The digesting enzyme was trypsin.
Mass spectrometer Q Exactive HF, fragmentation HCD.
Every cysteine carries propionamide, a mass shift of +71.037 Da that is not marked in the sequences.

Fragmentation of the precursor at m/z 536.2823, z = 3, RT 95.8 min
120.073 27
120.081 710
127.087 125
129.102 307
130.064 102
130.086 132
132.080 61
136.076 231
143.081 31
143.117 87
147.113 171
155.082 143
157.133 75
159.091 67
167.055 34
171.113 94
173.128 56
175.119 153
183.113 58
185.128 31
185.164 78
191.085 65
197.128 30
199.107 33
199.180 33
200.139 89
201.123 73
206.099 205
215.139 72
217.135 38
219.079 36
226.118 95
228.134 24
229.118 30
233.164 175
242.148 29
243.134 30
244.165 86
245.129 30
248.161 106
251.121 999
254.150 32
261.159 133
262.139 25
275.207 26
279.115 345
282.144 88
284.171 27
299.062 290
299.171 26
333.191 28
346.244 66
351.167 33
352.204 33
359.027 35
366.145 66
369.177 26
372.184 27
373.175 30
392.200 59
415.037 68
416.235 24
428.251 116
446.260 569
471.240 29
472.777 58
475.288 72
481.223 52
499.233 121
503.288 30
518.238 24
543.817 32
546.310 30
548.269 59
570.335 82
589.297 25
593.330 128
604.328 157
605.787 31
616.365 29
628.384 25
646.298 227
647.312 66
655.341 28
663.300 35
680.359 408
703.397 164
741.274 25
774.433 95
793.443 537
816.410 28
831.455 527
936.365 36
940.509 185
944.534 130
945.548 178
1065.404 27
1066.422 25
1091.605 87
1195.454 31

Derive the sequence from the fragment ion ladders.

Neutral precursor mass: 1605.825 Da, from m/z 536.2823 at charge 3+.

y series read C-terminus first; origin at water plus a proton (19.018):
y1 147.113: +128.095 = K
y2 275.207: +128.094 = K
y3 346.244: +71.037 = A
y4 475.288: +129.044 = E
y5 604.328: +129.040 = E
y6 703.397: +99.069 = V
y7 774.433: +71.036 = A
y8 831.455: +57.022 = G
y9 944.534: +113.079 = L/I
y10 1091.605: +147.071 = F
Subtract the last y ion from the whole peptide (MH+): 515.23 = a stretch that the mass alone does not identify

b ions, from the N-terminus, starting at a proton (1.007):
b 282.144: +281.137 = a stretch that the mass alone does not identify
b 369.177: +87.033 = S

b 369.177 plus y 1091.605 differs from the neutral mass plus two protons by 147.06 = M(+15.99)

So far the sequence reads (281.137 Da)SM[Oxidation]FLGAVEEAKK, with masses in place of the unread parts. Read L as L or I.

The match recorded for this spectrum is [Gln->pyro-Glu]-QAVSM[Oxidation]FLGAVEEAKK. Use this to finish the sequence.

281.137: [Gln->pyro-Glu]-QAV, 281.138 by calculation
Total: 1605.807 Da calculated, 1605.825 Da from the precursor.

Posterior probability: 90%
Identified fragments:
120.08 immonium F
129.10 y1-H2O
130.09 y1-NH3
147.11 y1
155.08 a2
228.13 internal-GAV
242.15 internal-LGA
254.15 a3
275.21 y2
282.14 b3
346.24 y3
351.17 b4-H2O
352.20 y6^2
369.18 b4
416.24 y8^2
472.78 y9^2
475.29 y4
546.31 y10^2
604.33 y5
703.40 y6
774.43 y7
831.46 y8
944.53 y9
1091.61 y10